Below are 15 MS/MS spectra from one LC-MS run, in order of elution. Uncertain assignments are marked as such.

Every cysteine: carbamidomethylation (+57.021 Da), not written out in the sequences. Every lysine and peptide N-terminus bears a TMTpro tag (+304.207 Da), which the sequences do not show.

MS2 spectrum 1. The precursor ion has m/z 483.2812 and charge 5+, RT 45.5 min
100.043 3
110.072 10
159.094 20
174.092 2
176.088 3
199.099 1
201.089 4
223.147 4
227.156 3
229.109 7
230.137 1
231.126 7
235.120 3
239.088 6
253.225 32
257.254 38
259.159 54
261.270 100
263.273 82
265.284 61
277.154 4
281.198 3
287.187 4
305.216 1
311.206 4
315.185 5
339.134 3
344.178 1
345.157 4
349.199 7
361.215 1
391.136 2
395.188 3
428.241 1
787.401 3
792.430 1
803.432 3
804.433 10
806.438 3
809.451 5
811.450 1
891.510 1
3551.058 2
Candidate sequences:
1. KLQMSQLSCPITALGR picked at isotope +1 - 25%
Annotated peaks:
| m/z | ion |
|---|---|
| 259.159 | y5²⁺ |
| 891.510 | b10²⁺ |
| 305.216 | tag ion |

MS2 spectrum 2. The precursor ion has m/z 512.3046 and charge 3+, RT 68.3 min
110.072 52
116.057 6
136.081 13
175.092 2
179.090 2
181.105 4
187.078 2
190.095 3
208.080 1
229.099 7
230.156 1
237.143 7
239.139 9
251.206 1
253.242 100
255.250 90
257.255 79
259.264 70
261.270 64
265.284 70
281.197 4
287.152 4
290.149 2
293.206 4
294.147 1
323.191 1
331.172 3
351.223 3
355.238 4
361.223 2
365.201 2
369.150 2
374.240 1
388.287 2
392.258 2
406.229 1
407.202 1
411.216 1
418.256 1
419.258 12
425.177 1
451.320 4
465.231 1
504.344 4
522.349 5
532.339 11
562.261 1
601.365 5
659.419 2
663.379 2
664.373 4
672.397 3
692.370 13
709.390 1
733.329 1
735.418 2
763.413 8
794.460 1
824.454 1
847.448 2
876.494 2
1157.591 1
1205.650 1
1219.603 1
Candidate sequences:
1. NLCAIHAK - 75%
2. NLCALHAK - 15%
Leucine and isoleucine cannot be told apart here.
Annotated peaks, assuming the first:
| m/z | ion |
|---|---|
| 110.072 | imm(H) |
| 692.370 | b3 |
| 419.258 | b1 |
| 532.339 | b2 |
| 763.413 | b4 |
| 522.349 | y2 |
| 504.344 | a2 |
| 451.320 | y1 |
| 664.373 | a3 |
| 735.418 | a4 |
| 659.419 | y3 |
| 876.494 | b5 |

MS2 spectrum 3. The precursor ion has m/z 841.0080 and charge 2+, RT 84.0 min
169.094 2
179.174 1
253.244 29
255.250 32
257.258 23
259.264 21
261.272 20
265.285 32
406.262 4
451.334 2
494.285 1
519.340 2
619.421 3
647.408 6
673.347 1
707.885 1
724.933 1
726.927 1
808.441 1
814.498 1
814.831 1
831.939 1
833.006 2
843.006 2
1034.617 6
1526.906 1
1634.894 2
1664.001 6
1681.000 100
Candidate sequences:
1. TLQPNSTALK - 60%
Annotated peaks:
| m/z | ion |
|---|---|
| 1034.617 | y7 |
| 647.408 | b3 |
| 406.262 | b1 |
| 619.421 | a3 |
| 519.340 | b2 |

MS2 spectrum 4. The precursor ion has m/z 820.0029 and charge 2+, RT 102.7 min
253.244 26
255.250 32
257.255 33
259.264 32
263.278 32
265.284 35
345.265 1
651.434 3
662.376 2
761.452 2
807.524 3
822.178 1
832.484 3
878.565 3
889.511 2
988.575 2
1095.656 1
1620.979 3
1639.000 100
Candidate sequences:
1. SGVNVAGVSLK - 90%
Annotated peaks:
| m/z | ion |
|---|---|
| 1639.000 | p |
| 807.524 | y5 |
| 651.434 | y3 |
| 878.565 | y6 |
| 832.484 | b6 |
| 662.376 | b4 |
| 988.575 | b8 |
| 761.452 | b5 |
| 889.511 | b7 |

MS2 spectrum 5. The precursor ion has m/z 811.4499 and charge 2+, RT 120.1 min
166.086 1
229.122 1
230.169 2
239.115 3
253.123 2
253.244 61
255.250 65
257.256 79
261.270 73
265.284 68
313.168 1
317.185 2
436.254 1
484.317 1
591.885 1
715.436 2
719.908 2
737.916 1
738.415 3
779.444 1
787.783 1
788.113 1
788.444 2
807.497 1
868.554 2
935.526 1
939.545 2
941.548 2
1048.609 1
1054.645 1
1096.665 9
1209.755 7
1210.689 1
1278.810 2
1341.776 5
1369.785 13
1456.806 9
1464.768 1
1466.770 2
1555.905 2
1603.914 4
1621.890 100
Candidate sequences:
1. MKVELCSF - 85%
Annotated peaks:
| m/z | ion |
|---|---|
| 1621.890 | p |
| 1369.785 | b6 |
| 1456.806 | b7 |
| 1096.665 | b4 |
| 1209.755 | b5 |
| 719.908 | b7-H2O²⁺ |
| 868.554 | b2 |
| 253.123 | y2 |
| 166.086 | y1 |
| 436.254 | b1 |

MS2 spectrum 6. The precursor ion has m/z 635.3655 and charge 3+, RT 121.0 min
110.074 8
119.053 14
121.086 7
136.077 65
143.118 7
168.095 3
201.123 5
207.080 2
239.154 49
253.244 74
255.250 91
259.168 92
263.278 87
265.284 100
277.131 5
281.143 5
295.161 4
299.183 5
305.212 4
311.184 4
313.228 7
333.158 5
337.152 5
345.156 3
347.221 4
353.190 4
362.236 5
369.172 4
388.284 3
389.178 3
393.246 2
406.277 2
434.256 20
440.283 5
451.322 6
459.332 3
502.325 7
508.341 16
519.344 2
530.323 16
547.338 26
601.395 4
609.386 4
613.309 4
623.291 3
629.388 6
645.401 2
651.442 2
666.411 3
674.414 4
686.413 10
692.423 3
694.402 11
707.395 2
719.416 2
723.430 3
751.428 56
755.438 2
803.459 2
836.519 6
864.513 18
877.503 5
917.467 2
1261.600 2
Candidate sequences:
1. EIFGLYGQT[Dehydrated]TGK - 85%
Annotated peaks:
| m/z | ion |
|---|---|
| 136.077 | imm(Y) |
| 751.428 | b4 |
| 547.338 | b2 |
| 434.256 | b1 |
| 864.513 | b5 |
| 508.341 | y2 |
| 694.402 | b3 |
| 451.322 | y1 |
| 836.519 | a5 |
| 877.503 | y6 |
| 674.414 | y4-H2O |
| 609.386 | y3 |
| 305.212 | tag ion |
| 666.411 | a3 |
| 692.423 | y4 |
| 723.430 | a4 |
| 519.344 | a2 |
| 803.459 | y5-NH3 |

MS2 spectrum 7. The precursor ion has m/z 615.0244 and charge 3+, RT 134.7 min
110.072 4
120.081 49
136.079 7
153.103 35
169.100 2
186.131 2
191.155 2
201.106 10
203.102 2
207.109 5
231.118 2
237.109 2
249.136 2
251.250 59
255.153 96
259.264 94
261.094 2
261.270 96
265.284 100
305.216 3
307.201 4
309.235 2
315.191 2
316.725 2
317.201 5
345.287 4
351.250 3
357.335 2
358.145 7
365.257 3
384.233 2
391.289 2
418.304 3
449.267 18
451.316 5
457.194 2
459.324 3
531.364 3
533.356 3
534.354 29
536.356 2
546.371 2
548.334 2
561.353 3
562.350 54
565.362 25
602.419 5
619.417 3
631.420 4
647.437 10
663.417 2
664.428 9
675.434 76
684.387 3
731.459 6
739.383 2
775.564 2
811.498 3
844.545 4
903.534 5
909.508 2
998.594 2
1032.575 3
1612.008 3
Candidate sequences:
1. SGIIPMEFVNK - 99%
Annotated peaks:
| m/z | ion |
|---|---|
| 675.434 | b4 |
| 562.350 | b3 |
| 120.081 | imm(F) |
| 534.354 | a3 |
| 565.362 | y2 |
| 449.267 | b2 |
| 647.437 | a4 |
| 664.428 | y3 |
| 358.145 | int(PME) |
| 451.316 | y1 |
| 903.534 | b6 |
| 1032.575 | b7 |
| 305.216 | tag ion |
| 811.498 | y4 |
| 548.334 | y2-NH3 |

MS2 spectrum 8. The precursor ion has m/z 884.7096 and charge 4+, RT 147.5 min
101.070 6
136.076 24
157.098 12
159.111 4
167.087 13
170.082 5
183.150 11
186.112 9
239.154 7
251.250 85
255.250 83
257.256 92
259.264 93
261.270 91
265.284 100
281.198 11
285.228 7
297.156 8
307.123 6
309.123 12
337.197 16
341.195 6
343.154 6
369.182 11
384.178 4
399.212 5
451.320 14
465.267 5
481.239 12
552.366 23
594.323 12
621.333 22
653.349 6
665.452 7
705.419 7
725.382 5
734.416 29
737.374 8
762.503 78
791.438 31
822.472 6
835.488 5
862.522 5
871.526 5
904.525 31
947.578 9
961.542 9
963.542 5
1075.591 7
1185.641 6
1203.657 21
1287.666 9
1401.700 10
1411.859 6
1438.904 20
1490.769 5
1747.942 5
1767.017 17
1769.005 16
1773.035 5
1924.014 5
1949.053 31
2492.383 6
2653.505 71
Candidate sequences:
1. MGQLGLGNQTDAVPS[Dehydrated]PAQIM[Oxidation]YNGQPITK - 40%
2. MGQLGLGNQTD[Dehydrated]AVPSPAQIM[Oxidation]YNGQPITK - 25%
3. MGQLGLGNQT[Dehydrated]DAVPSPAQIM[Oxidation]YNGQPITK - 20%
The fragments leave the site open.
Annotated peaks, assuming the first:
| m/z | ion |
|---|---|
| 762.503 | y4 |
| 904.525 | b6 |
| 791.438 | b5 |
| 734.416 | b4 |
| 136.076 | imm(Y) |
| 552.366 | y2 |
| 621.333 | b3 |
| 1203.657 | b9 |
| 451.320 | y1 |
| 1401.700 | y24²⁺ |
| 947.578 | y6 |
| 1287.666 | b10-NH3 |
| 961.542 | b7 |
| 297.156 | int(PAQ) |
| 665.452 | y3 |
| 1075.591 | b8 |
| 1185.641 | b9-H2O |
| 101.070 | imm(Q) |
| 1924.014 | b17 |
| 1490.769 | b12 |

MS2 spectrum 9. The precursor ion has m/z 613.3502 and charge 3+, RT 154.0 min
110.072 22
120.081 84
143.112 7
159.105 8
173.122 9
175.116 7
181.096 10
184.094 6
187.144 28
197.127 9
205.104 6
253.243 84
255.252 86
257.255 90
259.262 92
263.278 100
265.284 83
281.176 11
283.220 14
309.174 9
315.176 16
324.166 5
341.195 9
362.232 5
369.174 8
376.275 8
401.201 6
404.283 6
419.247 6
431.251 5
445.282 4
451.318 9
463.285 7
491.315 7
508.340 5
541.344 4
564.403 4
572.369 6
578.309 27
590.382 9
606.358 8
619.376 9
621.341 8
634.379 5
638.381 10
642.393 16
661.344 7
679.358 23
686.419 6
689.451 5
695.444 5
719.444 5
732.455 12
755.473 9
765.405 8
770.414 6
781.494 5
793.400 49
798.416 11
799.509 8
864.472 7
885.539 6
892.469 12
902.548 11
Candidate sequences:
1. GTDTNVFITILT[Dehydrated]TR - 35%
2. GTDTNVFITILTT[Dehydrated]R - 35%
3. GTDTNVFIT[Dehydrated]ILTTR - 20%
The fragments leave the site open.
Annotated peaks, assuming the first:
| m/z | ion |
|---|---|
| 120.081 | imm(F) |
| 793.400 | b5 |
| 578.309 | b3 |
| 679.358 | b4 |
| 892.469 | b6 |
| 341.195 | y3-H2O |
| 765.405 | a5 |
| 799.509 | y7 |
| 175.116 | y1 |
| 463.285 | b2 |
| 661.344 | b4-H2O |
| 864.472 | a6 |
| 686.419 | y6 |
| 781.494 | y7-H2O |
| 362.232 | b1 |

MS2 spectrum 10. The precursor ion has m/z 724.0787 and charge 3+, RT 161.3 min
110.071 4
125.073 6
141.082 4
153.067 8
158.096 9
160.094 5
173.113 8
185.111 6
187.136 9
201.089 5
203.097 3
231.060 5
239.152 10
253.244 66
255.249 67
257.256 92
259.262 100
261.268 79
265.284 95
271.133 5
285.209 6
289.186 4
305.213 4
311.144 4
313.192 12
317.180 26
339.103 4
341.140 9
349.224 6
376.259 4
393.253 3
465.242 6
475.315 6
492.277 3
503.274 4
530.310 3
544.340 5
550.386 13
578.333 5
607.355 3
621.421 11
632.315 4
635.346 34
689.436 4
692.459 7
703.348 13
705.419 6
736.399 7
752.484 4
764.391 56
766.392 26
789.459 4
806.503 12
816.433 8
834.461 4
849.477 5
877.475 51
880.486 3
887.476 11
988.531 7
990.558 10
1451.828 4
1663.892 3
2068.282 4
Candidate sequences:
1. CLGELICTLNAAKV - 99%
Annotated peaks:
| m/z | ion |
|---|---|
| 764.391 | b4 |
| 877.475 | b5 |
| 635.346 | b3 |
| 550.386 | y2 |
| 806.503 | y5 |
| 621.421 | y3 |
| 990.558 | b6 |
| 692.459 | y4 |
| 736.399 | a4 |
| 465.242 | b1 |
| 578.333 | b2 |
| 849.477 | a5 |
| 305.213 | tag ion |
| 607.355 | a3 |

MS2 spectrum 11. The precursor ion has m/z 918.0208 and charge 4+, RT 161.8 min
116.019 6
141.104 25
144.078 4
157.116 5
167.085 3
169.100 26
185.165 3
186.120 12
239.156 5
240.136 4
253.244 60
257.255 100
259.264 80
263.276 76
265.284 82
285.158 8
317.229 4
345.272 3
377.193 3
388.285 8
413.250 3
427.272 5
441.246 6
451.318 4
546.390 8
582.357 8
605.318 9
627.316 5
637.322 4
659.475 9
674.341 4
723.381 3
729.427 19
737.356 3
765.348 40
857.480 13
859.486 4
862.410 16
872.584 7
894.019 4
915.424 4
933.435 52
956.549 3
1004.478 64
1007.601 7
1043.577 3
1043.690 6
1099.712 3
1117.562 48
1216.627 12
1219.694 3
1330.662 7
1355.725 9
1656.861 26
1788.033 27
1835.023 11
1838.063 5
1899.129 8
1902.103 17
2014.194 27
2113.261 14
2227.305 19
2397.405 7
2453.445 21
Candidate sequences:
1. NGECPAALVGGINVLLKP[Oxidation]N[Ammonia-loss]TSVQFMK - 40%
Annotated peaks:
| m/z | ion |
|---|---|
| 1004.478 | b7 |
| 933.435 | b6 |
| 1117.562 | b8 |
| 765.348 | b4 |
| 1656.861 | b14 |
| 729.427 | y3 |
| 862.410 | b5 |
| 857.480 | y4 |
| 1216.627 | b9 |
| 605.318 | b3 |
| 659.475 | int(LLK) |
| 582.357 | y2 |
| 1330.662 | b11 |
| 915.424 | b6-H2O |
| 451.318 | y1 |
| 956.549 | y5 |
| 737.356 | a4 |
| 1043.577 | y6 |

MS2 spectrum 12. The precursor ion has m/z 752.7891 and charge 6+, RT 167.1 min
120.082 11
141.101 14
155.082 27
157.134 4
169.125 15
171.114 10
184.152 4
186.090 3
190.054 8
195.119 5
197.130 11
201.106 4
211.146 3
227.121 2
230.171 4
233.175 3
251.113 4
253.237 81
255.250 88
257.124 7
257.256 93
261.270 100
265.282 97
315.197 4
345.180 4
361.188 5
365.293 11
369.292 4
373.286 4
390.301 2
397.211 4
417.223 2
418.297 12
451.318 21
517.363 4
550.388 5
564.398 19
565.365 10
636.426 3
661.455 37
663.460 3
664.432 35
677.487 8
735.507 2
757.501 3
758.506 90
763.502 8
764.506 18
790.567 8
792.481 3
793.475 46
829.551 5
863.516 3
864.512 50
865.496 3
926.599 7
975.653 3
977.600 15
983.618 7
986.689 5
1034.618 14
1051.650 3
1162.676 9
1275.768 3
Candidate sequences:
1. LALLALLDRTRGIMENIFGVGLSSLVAFLGYLLLLK - 25%
2. FIVCLNKVVKGFPPLADSFLNAVFFLLPK picked at isotope +1 - 15%
More than one sequence is compatible with the scan.
Annotated peaks, assuming the first:
| m/z | ion |
|---|---|
| 451.318 | y1 |
| 564.398 | y2 |
| 977.600 | y15²⁺ |
| 418.297 | b1 |
| 120.082 | imm(F) |
| 677.487 | y3 |
| 790.567 | y4 |
| 390.301 | a1 |

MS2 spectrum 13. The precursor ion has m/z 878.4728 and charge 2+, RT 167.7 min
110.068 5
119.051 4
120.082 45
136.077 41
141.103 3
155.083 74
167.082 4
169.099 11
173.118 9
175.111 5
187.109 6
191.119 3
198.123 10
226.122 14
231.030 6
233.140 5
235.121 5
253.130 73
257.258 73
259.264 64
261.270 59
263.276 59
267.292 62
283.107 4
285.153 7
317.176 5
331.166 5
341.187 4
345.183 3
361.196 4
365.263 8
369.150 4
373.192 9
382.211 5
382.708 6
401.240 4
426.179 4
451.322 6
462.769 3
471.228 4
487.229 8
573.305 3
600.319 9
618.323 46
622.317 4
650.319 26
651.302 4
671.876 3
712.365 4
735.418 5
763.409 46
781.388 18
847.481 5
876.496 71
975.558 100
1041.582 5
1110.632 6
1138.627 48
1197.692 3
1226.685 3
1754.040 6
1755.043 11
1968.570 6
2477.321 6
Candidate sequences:
1. GCQLLVYPGAFNL - 70%
Annotated peaks:
| m/z | ion |
|---|---|
| 975.558 | b6 |
| 876.496 | b5 |
| 1138.627 | b7 |
| 618.323 | y6 |
| 763.409 | b4 |
| 120.082 | imm(F) |
| 136.077 | imm(Y) |
| 650.319 | b3 |
| 781.388 | y7 |
| 487.229 | int(PGAFN) |
| 1110.632 | a7 |
| 735.418 | a4 |

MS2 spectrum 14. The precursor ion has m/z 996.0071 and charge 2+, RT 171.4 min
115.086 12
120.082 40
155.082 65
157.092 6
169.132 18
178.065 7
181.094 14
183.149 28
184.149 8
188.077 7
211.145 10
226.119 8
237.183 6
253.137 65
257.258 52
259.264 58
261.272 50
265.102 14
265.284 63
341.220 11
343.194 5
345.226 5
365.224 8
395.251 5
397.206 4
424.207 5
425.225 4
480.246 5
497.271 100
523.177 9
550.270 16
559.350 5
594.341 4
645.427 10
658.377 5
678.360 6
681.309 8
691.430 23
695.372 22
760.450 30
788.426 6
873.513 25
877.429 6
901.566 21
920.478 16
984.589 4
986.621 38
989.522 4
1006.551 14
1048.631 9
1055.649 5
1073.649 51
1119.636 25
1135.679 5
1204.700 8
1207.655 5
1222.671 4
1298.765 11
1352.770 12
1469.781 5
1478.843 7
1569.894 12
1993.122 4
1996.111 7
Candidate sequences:
1. SVSLPIFSSFVTCQD - 60%
Annotated peaks:
| m/z | ion |
|---|---|
| 120.082 | imm(F) |
| 691.430 | b4 |
| 901.566 | b6 |
| 1569.894 | b12 |
| 1048.631 | b7 |
| 523.177 | y4 |
| 1204.700 | b9-H2O |
| 1135.679 | b8 |

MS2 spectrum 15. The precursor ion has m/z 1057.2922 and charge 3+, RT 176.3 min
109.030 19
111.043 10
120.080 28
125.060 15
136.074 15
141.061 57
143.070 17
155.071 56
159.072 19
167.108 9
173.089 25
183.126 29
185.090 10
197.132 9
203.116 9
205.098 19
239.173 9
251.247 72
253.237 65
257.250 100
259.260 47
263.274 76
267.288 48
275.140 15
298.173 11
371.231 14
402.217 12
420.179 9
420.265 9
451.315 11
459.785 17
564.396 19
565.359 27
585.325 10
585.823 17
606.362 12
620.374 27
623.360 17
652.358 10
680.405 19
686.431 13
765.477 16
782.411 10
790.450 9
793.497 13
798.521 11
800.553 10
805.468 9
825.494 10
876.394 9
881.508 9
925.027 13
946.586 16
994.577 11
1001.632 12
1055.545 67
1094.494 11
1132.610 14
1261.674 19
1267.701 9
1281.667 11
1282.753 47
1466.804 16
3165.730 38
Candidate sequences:
1. QPTVAGASKTRPDFRALVTNK - 25%
2. D[Dehydrated]QAVENILLSPLVVASSLGLVSLGGK - 15%
3. DQAVE[Dehydrated]NILLSPLVVASSLGLVSLGGK - 15%
Annotated peaks, assuming the first:
| m/z | ion |
|---|---|
| 120.080 | imm(F) |
| 565.359 | y2 |
| 765.477 | y4 |
| 451.315 | y1 |

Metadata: Organism(s): Cricetulus griseus. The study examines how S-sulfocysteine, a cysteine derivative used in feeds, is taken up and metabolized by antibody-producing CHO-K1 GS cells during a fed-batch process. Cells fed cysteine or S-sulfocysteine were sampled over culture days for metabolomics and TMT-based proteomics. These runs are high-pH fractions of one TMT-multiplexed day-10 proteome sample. Experimental condition: run type: fraction series; strain: CHO-K1 GS; material: cells; extract: tryptic peptides, high pH reversed-phase fraction; fraction: fraction 4. The protein sample was treated with trypsin for digestion. Which instrument? timsTOF Pro.